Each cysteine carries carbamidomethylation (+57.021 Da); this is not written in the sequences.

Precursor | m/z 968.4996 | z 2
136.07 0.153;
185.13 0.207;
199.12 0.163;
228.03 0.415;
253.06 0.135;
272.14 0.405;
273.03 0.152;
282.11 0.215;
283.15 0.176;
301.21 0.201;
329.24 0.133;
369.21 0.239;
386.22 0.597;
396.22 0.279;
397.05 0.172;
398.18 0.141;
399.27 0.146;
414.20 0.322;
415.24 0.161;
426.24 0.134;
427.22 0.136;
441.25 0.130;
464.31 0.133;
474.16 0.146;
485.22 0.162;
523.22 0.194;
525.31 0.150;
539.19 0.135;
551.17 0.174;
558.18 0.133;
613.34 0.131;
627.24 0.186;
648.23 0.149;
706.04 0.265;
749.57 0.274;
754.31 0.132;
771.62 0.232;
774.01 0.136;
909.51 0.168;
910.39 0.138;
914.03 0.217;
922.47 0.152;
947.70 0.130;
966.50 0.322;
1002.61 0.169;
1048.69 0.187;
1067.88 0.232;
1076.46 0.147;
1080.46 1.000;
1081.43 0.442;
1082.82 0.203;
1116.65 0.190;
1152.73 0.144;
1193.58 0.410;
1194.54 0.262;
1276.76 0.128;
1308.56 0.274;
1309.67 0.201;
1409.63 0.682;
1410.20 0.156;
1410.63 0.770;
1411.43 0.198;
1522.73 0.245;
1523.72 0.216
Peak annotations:
y2 272.14
y3 386.22
y4 485.22
y5 648.23
y7 909.51
y8 966.50
y9 1080.46
y10 1193.58
y11 1308.56
y12 1409.63
y13 1522.73
b4 301.21
b5 414.20
y3-NH3 369.21
b5-H2O 396.22
imm. Y 136.07
y9 M+1 1081.43
y10 M+1 1194.54
y11 M+1 1309.67
y13 M+1 1523.72
Suggested sequence: SVGGIITDINGFNYVNPR, 99%
Calculated monoisotopic mass: 1934.9850 Da
Mass error: -0.2 ppm
Share of listed intensity explained: 45%
Backbone bonds with an ion: 12 of 17
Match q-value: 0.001
Peptide ends: one end was not made by the enzyme
Residues whose order the peaks leave open: S1-G4, F12-N13, P17-R18

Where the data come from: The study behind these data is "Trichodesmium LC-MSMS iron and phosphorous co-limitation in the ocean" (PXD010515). The biological material was derived from Trichodesmium erythraeum IMS101. Experimental condition: strain: IMS101. Cleaved with trypsin. Measured on Orbitrap Fusion. Fragment masses are of low resolution, good to about 0.5 m/z.